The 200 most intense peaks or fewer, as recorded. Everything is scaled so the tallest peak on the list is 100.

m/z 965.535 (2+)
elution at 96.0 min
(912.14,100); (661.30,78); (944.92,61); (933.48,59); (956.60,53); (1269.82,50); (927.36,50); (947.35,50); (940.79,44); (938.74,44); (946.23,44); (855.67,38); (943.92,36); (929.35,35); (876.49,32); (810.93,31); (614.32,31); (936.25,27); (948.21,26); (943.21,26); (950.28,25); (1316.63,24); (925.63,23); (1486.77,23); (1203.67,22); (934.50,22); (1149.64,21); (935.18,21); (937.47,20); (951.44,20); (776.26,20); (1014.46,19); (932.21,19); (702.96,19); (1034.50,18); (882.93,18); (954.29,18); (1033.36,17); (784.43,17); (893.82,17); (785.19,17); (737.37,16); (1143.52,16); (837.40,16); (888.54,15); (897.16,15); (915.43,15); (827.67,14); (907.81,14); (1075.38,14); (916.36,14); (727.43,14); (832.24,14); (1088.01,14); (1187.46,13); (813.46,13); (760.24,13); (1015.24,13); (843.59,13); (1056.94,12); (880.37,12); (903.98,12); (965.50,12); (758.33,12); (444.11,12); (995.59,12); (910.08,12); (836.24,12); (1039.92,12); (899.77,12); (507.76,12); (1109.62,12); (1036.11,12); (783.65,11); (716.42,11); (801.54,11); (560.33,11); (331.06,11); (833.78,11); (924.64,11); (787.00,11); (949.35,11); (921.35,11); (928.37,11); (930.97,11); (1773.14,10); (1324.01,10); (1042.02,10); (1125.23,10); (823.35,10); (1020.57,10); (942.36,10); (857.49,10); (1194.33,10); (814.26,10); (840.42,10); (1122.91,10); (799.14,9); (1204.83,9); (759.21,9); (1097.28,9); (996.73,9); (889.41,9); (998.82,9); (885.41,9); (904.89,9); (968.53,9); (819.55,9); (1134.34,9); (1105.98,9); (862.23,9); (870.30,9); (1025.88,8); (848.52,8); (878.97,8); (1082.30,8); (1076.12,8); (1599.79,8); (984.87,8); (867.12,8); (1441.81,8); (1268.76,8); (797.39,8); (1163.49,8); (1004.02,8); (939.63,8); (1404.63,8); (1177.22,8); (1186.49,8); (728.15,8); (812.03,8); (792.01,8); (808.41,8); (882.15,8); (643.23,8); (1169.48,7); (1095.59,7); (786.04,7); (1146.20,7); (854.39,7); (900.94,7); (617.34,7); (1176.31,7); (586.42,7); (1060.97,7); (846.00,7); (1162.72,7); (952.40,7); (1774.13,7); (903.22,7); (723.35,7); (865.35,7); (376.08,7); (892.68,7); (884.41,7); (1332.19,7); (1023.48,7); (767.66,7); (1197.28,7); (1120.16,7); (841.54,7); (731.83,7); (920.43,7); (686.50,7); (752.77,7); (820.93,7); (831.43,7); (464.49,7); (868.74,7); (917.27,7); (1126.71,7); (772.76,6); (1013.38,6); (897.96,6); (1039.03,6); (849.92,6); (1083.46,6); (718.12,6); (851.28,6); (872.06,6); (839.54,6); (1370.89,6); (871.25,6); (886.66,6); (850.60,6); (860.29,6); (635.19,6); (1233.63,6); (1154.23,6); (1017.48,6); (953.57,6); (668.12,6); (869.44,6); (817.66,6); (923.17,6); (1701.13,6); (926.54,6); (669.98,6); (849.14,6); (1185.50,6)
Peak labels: 661.30 (y6) | 956.60 (p-H2O(2+)) | 1269.82 (b8) | 855.67 (b5) | 614.32 (b3) | 1316.63 (y11) | 1486.77 (y12) | 1203.67 (y10) | 776.26 (y7) | 837.40 (b5-H2O) | 1075.38 (y9) | 727.43 (b4) | 444.11 (b2) | 560.33 (y5) | 331.06 (b1) | 1204.83 (y10 iso1) | 968.53 (b6) | 1599.79 (y13) | 1441.81 (b10) | 1186.49 (y10-NH3) | 643.23 (y6-H2O) | 586.42 (a3) | 1370.89 (b9) | 1185.50 (y10-H2O)
Best hit: (tmt)-TIK(ac)LQIWDTAGQER
Confidence: 0.99
Could also be: none
PTMs: a TMT 6/10/11-plex tag on the N-terminus and acetylation on K3
Formula: C83[13C]4H141N22[15N]O26
Monoisotopic mass: 1929.0523 Da
Backbone bonds with an ion: 10 of 13
Neutral mass: 1929.055 Da
Order taken from the database: G11-R14

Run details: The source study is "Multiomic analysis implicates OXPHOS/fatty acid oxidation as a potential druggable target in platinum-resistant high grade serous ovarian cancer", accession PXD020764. The sample derives from Homo sapiens. Conditions of this sample: material: cells; health: high grade serous ovarian cancer; extract: acetyl-lysine peptide enrichment (acetylome); multiplexed conditions: cell line pairs (platinum-sensitive and resistant), carboplatin 8 h, 24 h or vehicle, plus bridge channel. The protease here was trypsin. The spectra come from Orbitrap Fusion, and fragmentation was by CID. Fragment tolerance: 0.5 m/z.